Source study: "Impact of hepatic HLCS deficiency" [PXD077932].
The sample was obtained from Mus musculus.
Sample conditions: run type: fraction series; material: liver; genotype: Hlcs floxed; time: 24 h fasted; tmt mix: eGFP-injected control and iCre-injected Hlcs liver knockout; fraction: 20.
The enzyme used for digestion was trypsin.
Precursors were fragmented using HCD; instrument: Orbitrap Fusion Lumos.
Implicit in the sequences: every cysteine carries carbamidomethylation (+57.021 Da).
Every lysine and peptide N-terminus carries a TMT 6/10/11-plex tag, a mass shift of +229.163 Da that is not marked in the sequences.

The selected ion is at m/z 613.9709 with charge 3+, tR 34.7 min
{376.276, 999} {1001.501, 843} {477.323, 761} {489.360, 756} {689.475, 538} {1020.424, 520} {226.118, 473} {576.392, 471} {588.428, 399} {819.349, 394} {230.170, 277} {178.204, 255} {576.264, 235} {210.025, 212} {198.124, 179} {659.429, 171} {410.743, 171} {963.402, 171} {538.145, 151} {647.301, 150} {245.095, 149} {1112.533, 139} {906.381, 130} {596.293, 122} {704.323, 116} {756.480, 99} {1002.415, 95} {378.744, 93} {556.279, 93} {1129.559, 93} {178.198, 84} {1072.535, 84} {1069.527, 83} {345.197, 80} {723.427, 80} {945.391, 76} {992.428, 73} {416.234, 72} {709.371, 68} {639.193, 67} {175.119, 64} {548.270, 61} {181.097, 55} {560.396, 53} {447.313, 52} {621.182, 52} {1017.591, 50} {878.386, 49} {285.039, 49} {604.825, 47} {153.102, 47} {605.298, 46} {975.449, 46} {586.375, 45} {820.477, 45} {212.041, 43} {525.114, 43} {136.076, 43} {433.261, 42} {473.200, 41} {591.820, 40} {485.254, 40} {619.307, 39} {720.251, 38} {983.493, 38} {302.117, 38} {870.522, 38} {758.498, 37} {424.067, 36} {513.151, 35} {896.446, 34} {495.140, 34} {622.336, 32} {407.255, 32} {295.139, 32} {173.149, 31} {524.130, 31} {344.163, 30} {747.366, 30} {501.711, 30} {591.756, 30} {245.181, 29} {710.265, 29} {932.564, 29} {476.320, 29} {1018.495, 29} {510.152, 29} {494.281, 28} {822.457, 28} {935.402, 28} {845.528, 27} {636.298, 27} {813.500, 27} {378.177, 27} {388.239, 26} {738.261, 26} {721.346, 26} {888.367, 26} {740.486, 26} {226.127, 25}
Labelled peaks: 376.276 y1 +K | 477.323 y2 +T | 576.392 y3 +V | 723.427 y4 +M[Oxidation] | 820.477 y5 +P | 410.743 y5^2 | 345.197 b1 +D | 416.234 b2 +A | 576.264 b3 +C | 647.301 b4 +A | 704.323 b5 +G | 819.349 b6 +D | 906.381 b7 +S | 963.402 b8 +G | 1020.424 b9 +G | 659.429 y4-CH4SO | 756.480 y5-CH4SO | 378.744 y5-CH4SO^2 | 813.500 y6-CH4SO | 870.522 y7-CH4SO | 888.367 b7-H2O | 945.391 b8-H2O | 1002.415 b9-H2O | 388.239 a2 | 548.270 a3 | 619.307 a4 | 878.386 a7 | 935.402 a8 | 992.428 a9 | 302.117 internal-GPM[Oxidation] | 344.163 internal-PM[Oxidation]V | 230.170 intact tag
Candidate: DACAGDSGGPM[Oxidation]VTK [0.99]
Mass error: +0.0 ppm; Matched intensity: 46%; Cleavages seen: 13 of 13; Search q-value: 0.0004; From protein: Mannan-binding lectin serine protease 1 (Masp1, P98064); Organism: Mus musculus; Order taken from the database: none